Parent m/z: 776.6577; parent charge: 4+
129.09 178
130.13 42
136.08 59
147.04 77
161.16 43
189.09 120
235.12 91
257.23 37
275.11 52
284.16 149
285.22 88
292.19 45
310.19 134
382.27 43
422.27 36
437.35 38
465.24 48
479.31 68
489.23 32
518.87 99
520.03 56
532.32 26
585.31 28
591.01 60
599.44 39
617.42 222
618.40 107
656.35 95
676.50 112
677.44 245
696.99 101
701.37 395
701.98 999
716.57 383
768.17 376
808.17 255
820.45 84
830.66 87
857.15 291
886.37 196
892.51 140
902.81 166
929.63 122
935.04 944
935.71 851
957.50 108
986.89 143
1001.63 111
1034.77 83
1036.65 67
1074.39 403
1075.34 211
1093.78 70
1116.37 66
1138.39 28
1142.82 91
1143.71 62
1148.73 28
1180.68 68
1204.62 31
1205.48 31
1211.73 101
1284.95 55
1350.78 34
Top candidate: TSLPHFHHPETTRPDSNIYKKPPIYK (prob. 99%)
PTMs: none
Calculated monoisotopic mass: 3102.6039 Da
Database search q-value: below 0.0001
Species: Mus musculus
Ions assigned:
mz,ion
129.09,y1-H2O
136.08,imm. Y
147.04,y1
161.16,a2
189.09,b2
284.16,b3-H2O
292.19,y2-H2O
310.19,y2
437.35,y7(2+)
479.31,b8(2+)
518.87,y8(2+) or b9-H2O(2+)
599.44,y5-H2O
617.42,y5
618.40,y5+i
716.57,y18(3+)
808.17,y20(3+)
820.45,b7
857.15,y21(3+)
902.81,y22(3+)
935.04,y23(3+)
957.50,b8
986.89,b25(3+)
1001.63,y25(3+)
1034.77,b18(2+)
1036.65,y8
1074.39,y18(2+)
1116.37,b19(2+)
1142.82,y19(2+)
1284.95,y21(2+)
1350.78,y11

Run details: The sample was sourced from Mus musculus. Experimental condition: strain: TX1072 female embryonic stem cell line or derived clone; material: embryonic stem cell nuclear extract; extract: anti-FLAG immunoprecipitation, on-bead digest. Digestion enzyme: trypsin. Fragmentation: HCD; instrument: Orbitrap Fusion. The fragment scans are low resolution (about ±0.5 m/z).